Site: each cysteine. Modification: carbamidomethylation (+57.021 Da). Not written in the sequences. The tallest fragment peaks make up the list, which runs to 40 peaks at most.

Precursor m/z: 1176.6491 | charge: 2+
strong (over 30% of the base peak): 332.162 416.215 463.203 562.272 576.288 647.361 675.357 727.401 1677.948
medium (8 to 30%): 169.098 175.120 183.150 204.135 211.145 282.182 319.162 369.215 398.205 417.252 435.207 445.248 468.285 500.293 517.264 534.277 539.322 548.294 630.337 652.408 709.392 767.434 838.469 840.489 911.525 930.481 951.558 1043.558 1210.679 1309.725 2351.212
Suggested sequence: LPAYMVPSALVALDALPLTPN(deam)GK
Reliability: 0.99
Monoisotopic mass: 2351.2811 Da | Bonds covered: 15 of 22 | Organism: Streptomyces rimosus | Neutral mass: 2351.284 Da
Peak identities: 169.098 int. PA, 183.150 a2, 204.135 y2, 211.145 b2, 282.182 b3, 319.162 y3, 332.162 int. PAY, 369.215 int. PSAL, 398.205 y4-H2O, 416.215 y4, 417.252 a4, 445.248 b4, 463.203 int. PAYM, 468.285 int. PSALV, 517.264 y5, 539.322 int. PSALVA, 548.294 a5, 562.272 int. PAYMV, 576.288 b5, 647.361 a6, 675.357 b6, 709.392 y7-H2O, 727.401 y7, 840.489 y8, 911.525 y9, 930.481 b9, 1043.558 b10, 1210.679 y12, 1677.948 y17

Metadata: Sample: Streptomyces rimosus subsp. rimosus. Conditions of this sample: material: cells. Proteins were cut into peptides with trypsin. The mass spectrometer was Q Exactive HF. Fragments with a clear isotope pattern were recalculated as singly charged ions.